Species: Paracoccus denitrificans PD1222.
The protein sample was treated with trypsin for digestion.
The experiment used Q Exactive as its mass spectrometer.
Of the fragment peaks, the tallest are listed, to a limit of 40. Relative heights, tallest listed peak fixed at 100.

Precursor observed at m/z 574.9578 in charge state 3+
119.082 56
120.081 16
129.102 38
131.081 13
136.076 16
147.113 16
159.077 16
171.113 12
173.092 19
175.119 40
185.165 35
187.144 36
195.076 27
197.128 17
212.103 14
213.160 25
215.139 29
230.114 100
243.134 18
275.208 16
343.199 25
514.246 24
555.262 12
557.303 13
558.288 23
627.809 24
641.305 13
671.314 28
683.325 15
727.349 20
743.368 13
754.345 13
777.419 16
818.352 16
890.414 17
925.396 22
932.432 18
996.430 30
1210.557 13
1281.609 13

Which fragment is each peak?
{"147.113": "y_1", "275.208": "y_2", "925.396": "y_8", "996.430": "y_9", "555.262": "y_10(2+)", "1210.557": "y_11", "1281.609": "y_12", "641.305": "y_12(2+)", "230.114": "b_2", "343.199": "b_3", "129.102": "y_1-H2O", "932.432": "y_9-CH4SO", "212.103": "b_2-H2O"}

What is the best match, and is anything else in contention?
TQLVATLADEM[Oxidation]GSDKK, 99%

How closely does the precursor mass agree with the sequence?
The calculated m/z comes out at 574.9575, for an error of +0.6 ppm.

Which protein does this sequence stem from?
Histone family protein DNA-binding protein (Pden_0405, A1AZ25), residues 12 to 27.

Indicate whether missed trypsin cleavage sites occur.
1 missed: after K15.